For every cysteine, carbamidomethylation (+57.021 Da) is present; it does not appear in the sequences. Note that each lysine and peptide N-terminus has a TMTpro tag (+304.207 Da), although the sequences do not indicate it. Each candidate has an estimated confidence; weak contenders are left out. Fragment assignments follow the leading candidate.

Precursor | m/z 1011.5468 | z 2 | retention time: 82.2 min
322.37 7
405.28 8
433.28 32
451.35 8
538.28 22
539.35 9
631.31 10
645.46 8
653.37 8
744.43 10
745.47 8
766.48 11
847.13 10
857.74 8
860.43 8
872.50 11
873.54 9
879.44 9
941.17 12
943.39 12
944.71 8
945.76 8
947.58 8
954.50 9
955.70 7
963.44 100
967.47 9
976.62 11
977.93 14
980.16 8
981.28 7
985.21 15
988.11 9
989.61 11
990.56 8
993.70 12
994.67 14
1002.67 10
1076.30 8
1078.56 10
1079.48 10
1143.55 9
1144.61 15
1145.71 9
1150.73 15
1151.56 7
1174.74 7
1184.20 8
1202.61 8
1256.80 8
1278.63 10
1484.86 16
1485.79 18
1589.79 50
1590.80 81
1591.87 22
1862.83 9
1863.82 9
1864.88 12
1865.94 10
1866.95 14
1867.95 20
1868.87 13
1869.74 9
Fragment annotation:
* 322.37 = y_2
* 451.35 = y_3
* 538.28 = y_4
* 653.37 = y_5
* 766.48 = y_6
* 879.44 = y_7
* 1079.48 = y_9
* 1150.73 = y_10
* 1278.63 = y_11
* 1589.79 = y_14
* 433.28 = b_1
* 631.31 = b_3
* 744.43 = b_4
* 872.50 = b_5
* 1143.55 = b_8
* 1256.80 = b_9
* 1484.86 = b_11
* 405.28 = a_1
* 1002.67 = parent-H2O²⁺
* 539.35 = y_4+i
* 1151.56 = y_10+i
* 1485.79 = b_11+i
Call: QPTLQAAELIDSEFR
Certainty: 99%
Formula: C83[13C]7H145N21[15N]2O29 | Theoretical neutral mass: 2021.0754 Da | Share of listed intensity explained: 33% | Bond coverage: 11 of 14 | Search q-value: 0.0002 | From protein: TATA-binding protein-associated factor 172 (BTAF1, O14981) | Protein positions: 187-201 | Neutral mass: 2021.079 Da | Order not shown by the fragments: P2-T3, A7-E8, F14-R15

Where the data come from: This sample is of Homo sapiens origin. Sample details: material: retina (macular punch inferior to fovea); mixed in multiplex: post-mortem interval 12 h and 18 h, 7 donors; fraction: high pH fraction 21% acetonitrile. Proteolytic enzyme: trypsin. Spectra were acquired by CID fragmentation; the instrument was Orbitrap Eclipse. Fragment m/z values are accurate only to about 0.5.